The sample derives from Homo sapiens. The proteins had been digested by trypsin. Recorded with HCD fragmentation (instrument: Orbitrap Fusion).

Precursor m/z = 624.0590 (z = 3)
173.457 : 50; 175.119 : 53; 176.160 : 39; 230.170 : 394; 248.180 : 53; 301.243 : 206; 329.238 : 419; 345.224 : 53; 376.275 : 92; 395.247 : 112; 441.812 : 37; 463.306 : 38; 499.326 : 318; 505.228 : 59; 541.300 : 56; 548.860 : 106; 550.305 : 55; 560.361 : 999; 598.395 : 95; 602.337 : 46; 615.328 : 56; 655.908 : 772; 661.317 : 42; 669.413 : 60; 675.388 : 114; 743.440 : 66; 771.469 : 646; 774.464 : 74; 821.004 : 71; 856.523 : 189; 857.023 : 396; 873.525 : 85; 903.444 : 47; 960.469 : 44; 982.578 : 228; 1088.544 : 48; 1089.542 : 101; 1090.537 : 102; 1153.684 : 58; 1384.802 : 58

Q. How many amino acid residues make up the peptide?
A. 11 residues.

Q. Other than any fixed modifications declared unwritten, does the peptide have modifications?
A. Yes. What should be reported: a TMT 6/10/11-plex tag on the N-terminus, a TMT 6/10/11-plex tag on K4 and a TMT 6/10/11-plex tag on K11.

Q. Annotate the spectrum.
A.
mz,ion
230.170,whole tag
301.243,a1
329.238,b1
376.275,y1
441.812,b4²⁺
463.306,y2
499.326,b5²⁺
548.860,b6²⁺
560.361,y3
598.395,b7²⁺
655.908,b8²⁺
669.413,int PVK[TMT6plex]D
675.388,y4
771.469,y10²⁺
873.525,y6

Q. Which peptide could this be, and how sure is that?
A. [TMT6plex]-VPVK[TMT6plex]DVVDPSK[TMT6plex] - firm

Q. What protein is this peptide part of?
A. Filamin-B (FLNB, O75369), residues 1413 to 1423.

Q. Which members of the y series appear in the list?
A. y1, y2, y3, y4, y6 and y10.

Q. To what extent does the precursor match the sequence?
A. Theoretical m/z 624.0587; mass error +0.4 ppm.

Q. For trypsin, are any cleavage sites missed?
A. Yes, 1: after K4.